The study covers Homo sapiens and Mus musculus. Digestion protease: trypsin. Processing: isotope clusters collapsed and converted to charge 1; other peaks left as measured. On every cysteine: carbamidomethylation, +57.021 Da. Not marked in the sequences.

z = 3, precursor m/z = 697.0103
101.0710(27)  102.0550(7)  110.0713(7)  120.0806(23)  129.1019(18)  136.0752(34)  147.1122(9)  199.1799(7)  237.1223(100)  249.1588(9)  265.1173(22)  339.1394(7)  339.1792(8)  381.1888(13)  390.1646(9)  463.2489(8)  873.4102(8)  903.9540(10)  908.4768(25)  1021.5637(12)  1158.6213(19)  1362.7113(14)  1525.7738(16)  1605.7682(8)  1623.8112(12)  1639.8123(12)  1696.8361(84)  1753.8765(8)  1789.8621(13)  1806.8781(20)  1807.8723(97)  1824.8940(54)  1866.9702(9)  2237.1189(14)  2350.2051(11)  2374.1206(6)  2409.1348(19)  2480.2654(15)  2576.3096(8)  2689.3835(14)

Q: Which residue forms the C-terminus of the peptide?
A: Lysine [K].

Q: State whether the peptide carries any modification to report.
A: Modifications to report: none.

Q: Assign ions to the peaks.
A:
101.0710 imm. Q
110.0713 imm. H
120.0806 imm. F
129.1019 y1-H2O
136.0752 imm. Y
147.1122 y1
237.1223 a2
265.1173 b2
463.2489 y5
903.9540 y17-H2O^2+
908.4768 y9
1021.5637 y10
1158.6213 y11
1362.7113 y13
1525.7738 y14
1639.8123 y15
1696.8361 y16
1806.8781 y17-H2O
1807.8723 y17-NH3
1824.8940 y17

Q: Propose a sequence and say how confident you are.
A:
1) TYQGNYGFHLGFLQSGTAK, near certain

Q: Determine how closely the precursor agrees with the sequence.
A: The calculated m/z is 697.0094, so the error is +1.2 ppm.

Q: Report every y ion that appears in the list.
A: y1, y5, y9, y10, y11, y13, y14, y15, y16 and y17.

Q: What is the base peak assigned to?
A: The signal at m/z 237.1223 corresponds to a2, namely the first 2 residues (TY), charge 1+, minus CO.